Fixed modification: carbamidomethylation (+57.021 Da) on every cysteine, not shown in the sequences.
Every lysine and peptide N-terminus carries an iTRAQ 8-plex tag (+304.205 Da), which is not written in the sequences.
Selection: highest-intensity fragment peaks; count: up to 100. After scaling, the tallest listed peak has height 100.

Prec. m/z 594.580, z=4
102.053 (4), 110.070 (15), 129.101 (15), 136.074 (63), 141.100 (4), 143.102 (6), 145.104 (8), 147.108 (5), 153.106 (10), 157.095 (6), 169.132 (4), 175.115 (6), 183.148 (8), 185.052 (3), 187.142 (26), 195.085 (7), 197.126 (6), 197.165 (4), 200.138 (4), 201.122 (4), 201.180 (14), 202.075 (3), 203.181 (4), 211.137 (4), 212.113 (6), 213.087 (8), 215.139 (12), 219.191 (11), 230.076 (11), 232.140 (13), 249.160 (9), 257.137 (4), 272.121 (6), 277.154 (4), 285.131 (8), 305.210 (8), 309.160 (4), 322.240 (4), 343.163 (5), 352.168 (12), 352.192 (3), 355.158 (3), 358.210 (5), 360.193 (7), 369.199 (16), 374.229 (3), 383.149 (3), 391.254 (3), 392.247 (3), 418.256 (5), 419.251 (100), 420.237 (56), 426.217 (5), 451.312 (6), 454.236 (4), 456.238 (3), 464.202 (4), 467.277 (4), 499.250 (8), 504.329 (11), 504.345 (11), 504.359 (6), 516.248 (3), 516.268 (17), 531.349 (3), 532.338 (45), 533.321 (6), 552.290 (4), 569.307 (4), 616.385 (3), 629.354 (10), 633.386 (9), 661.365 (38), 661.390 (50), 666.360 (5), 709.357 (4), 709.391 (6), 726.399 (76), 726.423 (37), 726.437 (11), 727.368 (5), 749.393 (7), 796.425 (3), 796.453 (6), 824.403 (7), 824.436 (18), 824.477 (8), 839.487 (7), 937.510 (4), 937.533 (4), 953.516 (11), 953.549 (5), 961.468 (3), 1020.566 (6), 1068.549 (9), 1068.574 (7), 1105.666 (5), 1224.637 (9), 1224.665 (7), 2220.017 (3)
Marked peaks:
232.140: y2
369.199: y3
516.268: y4
629.354: y5
726.399: y6
839.487: y7
953.516: y8
1068.549: y9
1224.637: y11
419.251: b1
532.338: b2
661.390: b3
824.436: b4
937.533: b5
352.168: y3-NH3
499.250: y4-NH3
709.391: y6-NH3
1020.566: b6-H2O
391.254: a1
504.345: a2
633.386: a3
796.453: a4
129.101: GV-CO internal
157.095: GV internal
187.142: LT-CO internal
197.126: LT-H2O internal
215.139: LT internal
230.076: DN internal
249.160: YL-CO internal
257.137: FH-CO internal
272.121: GVD internal
277.154: YL internal
285.131: FH internal
343.163: DNL internal
358.210: PLF internal
552.290: PLFHG internal
102.053: Imm-E
110.070: Imm-H
136.074: Imm-Y
305.210: whole tag
Suggested sequence: NIEYLTIGVDNLPLFHGR
Probability: 0.99
Next best: n/a
PTMs: only the fixed ones | Calculated monoisotopic mass: 2374.2952 Da | Matched intensity: 60% | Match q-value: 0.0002 | From protein: Beta-amylase (Ahy_A03g015471, A0A445E0P5) | Neutral mass: 2374.291 Da

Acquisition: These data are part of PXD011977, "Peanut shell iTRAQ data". The biological source of the sample is Arachis hypogaea. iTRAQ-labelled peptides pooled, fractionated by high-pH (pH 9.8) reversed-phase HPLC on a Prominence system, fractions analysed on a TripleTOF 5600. Recorded for this sample: run type: fraction series; material: shell; extract: high-pH reversed-phase peptide fraction; itraq channels: mixed treatment conditions. Enzyme used for proteolysis: trypsin. Mass spectrometer used: TripleTOF 5600.